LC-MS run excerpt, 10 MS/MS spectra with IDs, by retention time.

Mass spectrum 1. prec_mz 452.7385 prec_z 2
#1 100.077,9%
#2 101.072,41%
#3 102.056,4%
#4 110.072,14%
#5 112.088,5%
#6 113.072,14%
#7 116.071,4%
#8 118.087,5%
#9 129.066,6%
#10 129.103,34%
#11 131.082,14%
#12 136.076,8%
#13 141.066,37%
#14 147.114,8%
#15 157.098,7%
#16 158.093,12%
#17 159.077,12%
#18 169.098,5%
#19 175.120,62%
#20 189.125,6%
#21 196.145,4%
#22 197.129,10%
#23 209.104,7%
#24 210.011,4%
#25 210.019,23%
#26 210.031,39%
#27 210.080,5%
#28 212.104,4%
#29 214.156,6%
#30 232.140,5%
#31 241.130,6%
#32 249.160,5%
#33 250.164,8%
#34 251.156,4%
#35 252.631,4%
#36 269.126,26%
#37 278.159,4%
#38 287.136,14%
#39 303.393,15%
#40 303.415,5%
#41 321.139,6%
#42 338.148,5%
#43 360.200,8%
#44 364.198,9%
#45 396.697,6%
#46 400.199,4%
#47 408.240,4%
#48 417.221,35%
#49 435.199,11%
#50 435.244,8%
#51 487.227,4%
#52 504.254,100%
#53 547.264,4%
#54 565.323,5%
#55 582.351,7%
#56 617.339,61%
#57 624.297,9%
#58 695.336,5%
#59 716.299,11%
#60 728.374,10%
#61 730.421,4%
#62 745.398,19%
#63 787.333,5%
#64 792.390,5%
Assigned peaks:
  175.120 y1 +R
  360.200 y3 +GQ
  417.221 y4 +G
  504.254 y5 +S
  252.631 y5(2+)
  617.339 y6 +L
  745.398 y7 +Q
  159.077 b2 +GT
  287.136 b3 +Q
  158.093 y1-NH3
  400.199 y4-NH3
  487.227 y5-NH3
  728.374 y7-NH3
  364.198 y7-H2O(2+)
  141.066 b2-H2O
  269.126 b3-H2O
  131.082 a2
  101.072 immonium Q
  112.088 immonium R-NH3
Call: GTQLSGGQR selected as M+1 (99%)
Monoisotopic mass: 902.4570 Da; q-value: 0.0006; Observed mass: 903.462 Da (M+1 peak); Stretches of unproven order: G1-T2, G7-Q8

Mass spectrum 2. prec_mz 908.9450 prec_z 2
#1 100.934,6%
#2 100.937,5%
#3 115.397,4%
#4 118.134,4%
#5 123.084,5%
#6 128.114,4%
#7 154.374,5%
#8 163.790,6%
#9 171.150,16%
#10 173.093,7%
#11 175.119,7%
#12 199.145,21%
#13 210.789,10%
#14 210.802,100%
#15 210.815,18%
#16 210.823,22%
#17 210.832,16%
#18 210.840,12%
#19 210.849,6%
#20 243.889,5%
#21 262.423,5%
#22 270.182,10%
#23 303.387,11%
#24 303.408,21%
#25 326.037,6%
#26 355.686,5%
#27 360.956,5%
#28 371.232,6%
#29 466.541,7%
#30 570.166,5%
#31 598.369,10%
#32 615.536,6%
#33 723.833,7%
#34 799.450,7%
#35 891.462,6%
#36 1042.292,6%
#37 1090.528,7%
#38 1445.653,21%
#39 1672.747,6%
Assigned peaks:
  175.119 y1 +R
  1445.653 y12
  199.145 b2 +VV
  270.182 b3 +A
  371.232 b4 +T
  171.150 a2
Call: VVATPEETNADEQKER selected as M+1 (90%)
Monoisotopic mass: 1814.8646 Da; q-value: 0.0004; Observed mass: 1815.875 Da (M+1 peak); Stretches of unproven order: P5-E15

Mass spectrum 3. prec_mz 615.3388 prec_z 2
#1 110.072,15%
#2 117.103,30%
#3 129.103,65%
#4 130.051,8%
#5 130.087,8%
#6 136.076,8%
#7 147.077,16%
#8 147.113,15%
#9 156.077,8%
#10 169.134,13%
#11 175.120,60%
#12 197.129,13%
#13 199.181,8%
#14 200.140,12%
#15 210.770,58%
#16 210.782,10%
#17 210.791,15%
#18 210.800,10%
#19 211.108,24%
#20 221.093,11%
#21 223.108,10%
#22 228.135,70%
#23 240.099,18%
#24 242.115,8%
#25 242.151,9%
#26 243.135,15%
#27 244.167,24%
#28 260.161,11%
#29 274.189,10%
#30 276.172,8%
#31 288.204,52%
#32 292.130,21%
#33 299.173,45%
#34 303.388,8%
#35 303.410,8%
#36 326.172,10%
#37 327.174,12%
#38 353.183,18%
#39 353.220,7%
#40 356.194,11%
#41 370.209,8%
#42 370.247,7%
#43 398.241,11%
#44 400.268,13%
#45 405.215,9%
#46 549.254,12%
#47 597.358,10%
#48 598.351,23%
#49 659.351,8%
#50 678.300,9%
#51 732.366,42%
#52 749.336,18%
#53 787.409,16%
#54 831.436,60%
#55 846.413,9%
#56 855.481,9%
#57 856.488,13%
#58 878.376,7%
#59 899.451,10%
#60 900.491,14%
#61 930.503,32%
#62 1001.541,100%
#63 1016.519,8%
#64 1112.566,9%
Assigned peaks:
  175.120 y1 +R
  732.366 y6
  831.436 y7 +V
  930.503 y8 +V
  1001.541 y9 +A
  228.135 b2 +VQ
  299.173 b3 +A
  398.241 b4 +V
  1112.566 y10-NH3
  211.108 b2-NH3
  200.140 a2
  370.247 a4
Call: VQAVVTQNVDR selected as M+1 (99%)
Monoisotopic mass: 1227.6571 Da; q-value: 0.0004; Observed mass: 1228.663 Da (M+1 peak); Stretches of unproven order: V1-Q2, T6-D10

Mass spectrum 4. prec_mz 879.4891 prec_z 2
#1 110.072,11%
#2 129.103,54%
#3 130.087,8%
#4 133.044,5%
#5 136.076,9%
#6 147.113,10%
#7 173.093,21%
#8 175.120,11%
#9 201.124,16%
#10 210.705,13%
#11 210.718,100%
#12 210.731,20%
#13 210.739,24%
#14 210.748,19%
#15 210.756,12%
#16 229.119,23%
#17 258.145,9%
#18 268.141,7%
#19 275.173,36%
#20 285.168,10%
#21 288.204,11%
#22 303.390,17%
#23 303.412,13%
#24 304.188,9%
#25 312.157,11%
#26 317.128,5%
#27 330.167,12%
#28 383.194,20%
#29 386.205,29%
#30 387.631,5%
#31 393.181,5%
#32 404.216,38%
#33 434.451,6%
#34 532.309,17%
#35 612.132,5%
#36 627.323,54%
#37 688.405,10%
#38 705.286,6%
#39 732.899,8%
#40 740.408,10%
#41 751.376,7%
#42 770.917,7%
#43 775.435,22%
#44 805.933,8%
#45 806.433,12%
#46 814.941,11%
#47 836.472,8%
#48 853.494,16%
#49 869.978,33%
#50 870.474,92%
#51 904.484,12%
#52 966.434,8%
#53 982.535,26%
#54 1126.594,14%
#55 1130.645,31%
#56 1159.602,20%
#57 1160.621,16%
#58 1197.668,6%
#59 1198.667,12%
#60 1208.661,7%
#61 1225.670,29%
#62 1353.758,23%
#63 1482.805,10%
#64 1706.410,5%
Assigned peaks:
  147.113 y1 +K
  275.173 y3 +GA
  404.216 y4 +E
  532.309 y5 +K
  688.405 y7 +GV
  775.435 y8 +S
  904.484 y9 +E
  1130.645 y11 +LI
  285.168 b2 +QR
  627.323 b5 +IND
  740.408 b6 +L
  853.494 b7 +I
  982.535 b8 +E
  1126.594 b10 +SG
  1225.670 b11 +V
  1353.758 b12 +K
  1482.805 b13 +E
  805.933 b15(2+) +GA
  129.103 y1-H2O
  130.087 y1-NH3
  201.124 y2-NH3
  258.145 y3-NH3
  386.205 y4-H2O
  806.433 y15-NH3(2+)
  268.141 b2-NH3
  836.472 b7-NH3
  732.899 b13-H2O(2+)
  1197.668 a11
  869.978 precursor-H2O(2+)
  870.474 precursor-NH3(2+)
  229.119 int(DL)
  312.157 int(IES-H2O)
  330.167 int(IES)
  1198.667 a11+i
Call: QRINDLIESGVKEGAK selected as M+1 (99%)
Monoisotopic mass: 1755.9479 Da; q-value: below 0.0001; Observed mass: 1756.964 Da (M+1 peak); Stretches of unproven order: Q1-R2, I3-D5, G14-A15

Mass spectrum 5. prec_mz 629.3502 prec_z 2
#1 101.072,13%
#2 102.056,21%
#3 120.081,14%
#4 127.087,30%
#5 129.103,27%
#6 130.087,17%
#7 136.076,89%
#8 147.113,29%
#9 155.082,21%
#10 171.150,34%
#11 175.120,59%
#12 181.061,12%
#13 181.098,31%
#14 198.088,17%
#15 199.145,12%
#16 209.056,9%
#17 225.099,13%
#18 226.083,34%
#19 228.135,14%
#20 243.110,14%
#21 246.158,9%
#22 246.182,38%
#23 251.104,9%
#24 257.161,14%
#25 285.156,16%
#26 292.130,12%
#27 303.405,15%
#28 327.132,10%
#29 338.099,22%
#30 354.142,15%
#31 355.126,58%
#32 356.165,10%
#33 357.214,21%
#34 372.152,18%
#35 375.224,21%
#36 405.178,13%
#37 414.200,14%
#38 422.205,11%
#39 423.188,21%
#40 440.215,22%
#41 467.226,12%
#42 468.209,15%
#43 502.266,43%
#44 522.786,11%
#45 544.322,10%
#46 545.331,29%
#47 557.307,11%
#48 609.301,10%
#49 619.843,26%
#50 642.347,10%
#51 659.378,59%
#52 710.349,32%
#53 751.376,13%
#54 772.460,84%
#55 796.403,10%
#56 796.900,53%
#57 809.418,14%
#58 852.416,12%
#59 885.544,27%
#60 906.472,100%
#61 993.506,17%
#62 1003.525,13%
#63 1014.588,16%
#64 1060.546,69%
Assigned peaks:
  147.113 y1 +K
  246.182 y2 +V
  375.224 y3 +E
  545.331 y5 +GI
  659.378 y6 +N
  772.460 y7 +I
  885.544 y8 +I
  1014.588 y9 +E
  243.110 b2 +QN
  372.152 b3 +E
  129.103 y1-H2O
  130.087 y1-NH3
  357.214 y3-H2O
  642.347 y6-NH3
  225.099 b2-H2O
  226.083 b2-NH3
  354.142 b3-H2O
  355.126 b3-NH3
  467.226 b4-H2O
  468.209 b4-NH3
  751.376 b7-H2O
  993.506 b9-H2O
  101.072 a1
  619.843 precursor-H2O(2+)
  285.156 int(ING)
  414.200 int(NGIE)
  102.056 immonium E
Call: QNEIINGIEVK selected as M+1 (99%)
Monoisotopic mass: 1255.6772 Da; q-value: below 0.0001; Observed mass: 1256.686 Da (M+1 peak); Stretches of unproven order: Q1-N2, G7-I8

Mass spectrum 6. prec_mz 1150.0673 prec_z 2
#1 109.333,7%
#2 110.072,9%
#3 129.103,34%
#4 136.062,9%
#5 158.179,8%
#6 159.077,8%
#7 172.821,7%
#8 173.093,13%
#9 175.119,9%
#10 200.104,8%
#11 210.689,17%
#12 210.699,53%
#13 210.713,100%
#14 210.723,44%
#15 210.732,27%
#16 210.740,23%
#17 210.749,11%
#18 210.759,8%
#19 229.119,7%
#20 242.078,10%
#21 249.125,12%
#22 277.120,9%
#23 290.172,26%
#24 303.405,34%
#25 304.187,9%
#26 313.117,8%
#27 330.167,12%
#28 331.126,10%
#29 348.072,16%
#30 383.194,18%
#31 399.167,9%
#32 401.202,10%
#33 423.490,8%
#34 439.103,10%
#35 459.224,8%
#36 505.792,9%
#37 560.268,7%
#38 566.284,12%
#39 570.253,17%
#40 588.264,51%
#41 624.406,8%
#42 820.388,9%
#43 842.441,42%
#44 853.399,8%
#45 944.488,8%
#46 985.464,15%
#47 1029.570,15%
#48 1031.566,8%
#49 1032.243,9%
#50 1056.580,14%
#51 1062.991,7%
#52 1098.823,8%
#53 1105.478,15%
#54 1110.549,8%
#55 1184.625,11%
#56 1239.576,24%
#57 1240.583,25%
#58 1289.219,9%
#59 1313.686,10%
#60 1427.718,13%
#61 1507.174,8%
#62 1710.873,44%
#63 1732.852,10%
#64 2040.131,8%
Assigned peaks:
  175.119 y1 +R
  842.441 y7
  1056.580 y9 +LT
  1184.625 y10 +Q
  1313.686 y11 +E
  1427.718 y12 +N
  1710.873 y15 +PSV
  331.126 b4
  459.224 b5 +K
  588.264 b6 +E
  985.464 b10
  242.078 b3-H2O
  313.117 b4-H2O
  570.253 b6-H2O
  560.268 a6
Call: DGSAKEPSVNEQLTPEEALQR selected as M+1 (90%)
Monoisotopic mass: 2297.1135 Da; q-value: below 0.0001; Observed mass: 2298.120 Da (M+1 peak); Stretches of unproven order: D1-A4, P7-V9, L13-T14, P15-Q20

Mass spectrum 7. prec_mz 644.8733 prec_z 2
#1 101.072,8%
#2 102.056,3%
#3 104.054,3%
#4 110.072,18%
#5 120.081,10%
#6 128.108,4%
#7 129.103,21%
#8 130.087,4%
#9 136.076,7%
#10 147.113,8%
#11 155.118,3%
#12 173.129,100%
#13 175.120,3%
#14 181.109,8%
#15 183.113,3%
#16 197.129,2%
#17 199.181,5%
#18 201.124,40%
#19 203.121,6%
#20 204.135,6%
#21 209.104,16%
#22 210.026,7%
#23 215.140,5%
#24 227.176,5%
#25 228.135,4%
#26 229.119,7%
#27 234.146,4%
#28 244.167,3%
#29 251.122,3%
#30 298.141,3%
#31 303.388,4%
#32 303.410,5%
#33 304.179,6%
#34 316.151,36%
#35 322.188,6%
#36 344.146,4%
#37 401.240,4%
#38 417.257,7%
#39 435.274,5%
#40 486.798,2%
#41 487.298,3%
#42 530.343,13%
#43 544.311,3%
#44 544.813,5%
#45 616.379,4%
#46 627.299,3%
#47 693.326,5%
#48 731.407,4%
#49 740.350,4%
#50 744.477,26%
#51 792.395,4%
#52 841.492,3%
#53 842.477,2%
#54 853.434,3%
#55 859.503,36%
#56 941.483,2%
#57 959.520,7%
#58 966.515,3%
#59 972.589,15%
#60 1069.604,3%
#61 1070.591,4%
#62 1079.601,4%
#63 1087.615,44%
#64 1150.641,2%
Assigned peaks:
  147.113 y1 +K
  417.257 y3 +NR
  530.343 y4 +I
  744.477 y6 +TL
  859.503 y7 +D
  972.589 y8 +I
  486.798 y8(2+)
  1087.615 y9 +D
  544.311 y9(2+)
  201.124 b2 +TV
  316.151 b3 +D
  129.103 y1-H2O
  130.087 y1-NH3
  841.492 y7-H2O
  842.477 y7-NH3
  1069.604 y9-H2O
  1070.591 y9-NH3
  183.113 b2-H2O
  298.141 b3-H2O
  627.299 b6-H2O
  173.129 a2
  197.129 int(TL-H2O)
  199.181 int(LI-CO)
  215.140 int(TL)
  227.176 int(LI)
  228.135 int(IN)
  229.119 int(DI)
  344.146 int(DID)
  487.298 y8(2+)+i
  544.813 y9(2+)+i
Call: TVDIDTLINRK selected as M+1 (99%)
Monoisotopic mass: 1286.7194 Da; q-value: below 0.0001; Observed mass: 1287.732 Da (M+1 peak); Stretches of unproven order: T1-V2, T6-L7, N9-R10

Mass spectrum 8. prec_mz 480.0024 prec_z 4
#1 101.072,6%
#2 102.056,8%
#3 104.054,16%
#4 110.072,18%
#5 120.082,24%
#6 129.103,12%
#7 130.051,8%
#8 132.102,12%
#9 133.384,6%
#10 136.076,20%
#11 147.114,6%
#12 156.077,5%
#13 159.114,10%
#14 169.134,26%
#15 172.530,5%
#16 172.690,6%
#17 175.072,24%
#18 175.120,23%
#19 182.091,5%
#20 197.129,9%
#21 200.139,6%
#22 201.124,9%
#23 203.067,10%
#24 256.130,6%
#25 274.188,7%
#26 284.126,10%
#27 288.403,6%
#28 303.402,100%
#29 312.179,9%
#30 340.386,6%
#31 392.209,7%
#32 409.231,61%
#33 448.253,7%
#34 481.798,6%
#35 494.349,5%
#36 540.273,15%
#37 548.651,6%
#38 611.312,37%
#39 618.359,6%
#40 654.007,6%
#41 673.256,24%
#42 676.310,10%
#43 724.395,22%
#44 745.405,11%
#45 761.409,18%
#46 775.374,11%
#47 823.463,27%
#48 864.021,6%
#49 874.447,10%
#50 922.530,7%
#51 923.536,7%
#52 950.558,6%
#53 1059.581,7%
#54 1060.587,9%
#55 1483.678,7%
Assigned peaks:
  175.120 y1 +R
  312.179 y2 +H
  409.231 y3 +P
  540.273 y4 +M
  611.312 y5 +A
  724.395 y6 +L
  823.463 y7 +V
  922.530 y8 +V
  203.067 b2 +DS
  392.209 y3-NH3
  284.126 b3-H2O
  175.072 a2
  101.072 immonium Q
  102.056 immonium E
  104.054 immonium M
  110.072 immonium H
  923.536 y8+i
Call: DSVQANIEHVVLAMPHR selected as M+1 (95%)
Monoisotopic mass: 1914.9734 Da; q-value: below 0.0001; Observed mass: 1915.980 Da (M+1 peak); Stretches of unproven order: D1-S2, V3-H9

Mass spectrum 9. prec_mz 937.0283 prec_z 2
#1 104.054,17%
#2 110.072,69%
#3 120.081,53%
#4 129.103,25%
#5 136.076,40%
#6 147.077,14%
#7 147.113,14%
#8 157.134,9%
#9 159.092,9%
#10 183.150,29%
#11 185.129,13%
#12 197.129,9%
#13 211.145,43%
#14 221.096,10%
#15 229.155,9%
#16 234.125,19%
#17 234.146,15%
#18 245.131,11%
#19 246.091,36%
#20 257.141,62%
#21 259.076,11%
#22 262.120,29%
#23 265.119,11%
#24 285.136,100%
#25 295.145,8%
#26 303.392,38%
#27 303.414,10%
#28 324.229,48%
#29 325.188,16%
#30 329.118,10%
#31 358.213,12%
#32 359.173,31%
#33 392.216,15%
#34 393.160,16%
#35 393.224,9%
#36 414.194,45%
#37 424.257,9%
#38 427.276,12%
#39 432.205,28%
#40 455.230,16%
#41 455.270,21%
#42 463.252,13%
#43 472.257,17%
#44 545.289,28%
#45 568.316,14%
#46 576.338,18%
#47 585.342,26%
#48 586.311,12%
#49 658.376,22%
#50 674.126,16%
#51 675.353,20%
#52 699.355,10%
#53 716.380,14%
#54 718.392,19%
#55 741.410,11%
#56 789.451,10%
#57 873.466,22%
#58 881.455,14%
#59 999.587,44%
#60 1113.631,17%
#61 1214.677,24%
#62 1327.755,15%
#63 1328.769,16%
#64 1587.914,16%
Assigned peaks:
  147.113 y1 +K
  234.146 y2 +S
  392.216 y4 +SA
  463.252 y5 +A
  576.338 y6 +L
  789.451 y8 +NV
  999.587 y10 +PL
  1113.631 y11 +N
  1214.677 y12 +T
  1327.755 y13 +L
  1587.914 y15 +FL
  285.136 b2 +HF
  432.205 b3 +F
  545.289 b4 +L
  658.376 b5 +L
  873.466 b7 +TN
  129.103 y1-H2O
  414.194 b3-H2O
  741.410 b6-H2O
  257.141 a2
  157.134 int(LA-CO)
  183.150 int(PL-CO)
  185.129 int(LA)
  211.145 int(PL)
  295.145 int(FF)
  325.188 int(NPL)
  424.257 int(PLNV)
  110.072 immonium H
  120.081 immonium F
  1328.769 y13+i
Call: HFFLLTNPLNVLASASK selected as M+1 (99%)
Monoisotopic mass: 1871.0305 Da; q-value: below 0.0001; Observed mass: 1872.042 Da (M+1 peak); Stretches of unproven order: H1-F2, P8-L9, N10-V11, S14-A15

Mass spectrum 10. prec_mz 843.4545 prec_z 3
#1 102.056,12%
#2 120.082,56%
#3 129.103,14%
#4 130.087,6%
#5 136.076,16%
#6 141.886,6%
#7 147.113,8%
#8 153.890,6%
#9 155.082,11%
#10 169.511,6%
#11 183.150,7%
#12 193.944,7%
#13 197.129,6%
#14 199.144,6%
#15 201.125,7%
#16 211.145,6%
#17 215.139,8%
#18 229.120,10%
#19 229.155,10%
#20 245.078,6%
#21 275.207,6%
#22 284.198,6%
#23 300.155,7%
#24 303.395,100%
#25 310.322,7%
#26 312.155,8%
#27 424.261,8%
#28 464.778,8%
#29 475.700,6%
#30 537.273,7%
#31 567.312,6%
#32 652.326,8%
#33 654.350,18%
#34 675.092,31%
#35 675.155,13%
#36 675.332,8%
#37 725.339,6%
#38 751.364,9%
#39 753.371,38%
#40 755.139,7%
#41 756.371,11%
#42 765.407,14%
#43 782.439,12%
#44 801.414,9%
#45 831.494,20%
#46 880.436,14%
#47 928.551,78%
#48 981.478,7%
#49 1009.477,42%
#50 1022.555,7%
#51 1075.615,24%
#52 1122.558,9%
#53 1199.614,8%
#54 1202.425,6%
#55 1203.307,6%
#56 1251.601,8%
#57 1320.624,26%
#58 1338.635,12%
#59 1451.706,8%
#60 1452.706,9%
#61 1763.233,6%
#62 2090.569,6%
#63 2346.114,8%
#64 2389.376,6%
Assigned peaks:
  147.113 y1 +K
  275.207 y2 +K
  831.494 y8
  928.551 y9 +P
  464.778 y9(2+)
  1075.615 y10 +F
  652.326 b5
  765.407 b6 +I
  880.436 b7 +D
  1009.477 b8 +E
  1122.558 b9 +I
  1251.601 b10 +E
  1338.635 b11 +S
  1451.706 b12 +I
  129.103 y1-H2O
  130.087 y1-NH3
  1320.624 b11-H2O
  981.478 a8
  155.082 int(PG)
  201.125 int(SI)
  229.120 int(ID)
  245.078 int(DE)
  300.155 int(LAD)
  102.056 immonium E
  120.082 immonium F
  136.076 immonium Y
  1452.706 b12+i
Call: ARNYFIDEIESIFPGLSLADKK selected as M+2 (99%)
Monoisotopic mass: 2525.3166 Da; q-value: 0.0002; Observed mass: 2527.342 Da (M+2 peak); Stretches of unproven order: A1-F5, G15-D20

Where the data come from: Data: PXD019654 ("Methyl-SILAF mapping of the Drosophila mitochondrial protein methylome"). The biological source of the sample is Drosophila melanogaster. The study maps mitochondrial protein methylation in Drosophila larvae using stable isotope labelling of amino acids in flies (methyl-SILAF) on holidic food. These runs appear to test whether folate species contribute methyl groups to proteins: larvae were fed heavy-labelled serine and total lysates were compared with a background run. Enzymatic digestion was performed using trypsin. The spectra were recorded with HCD fragmentation.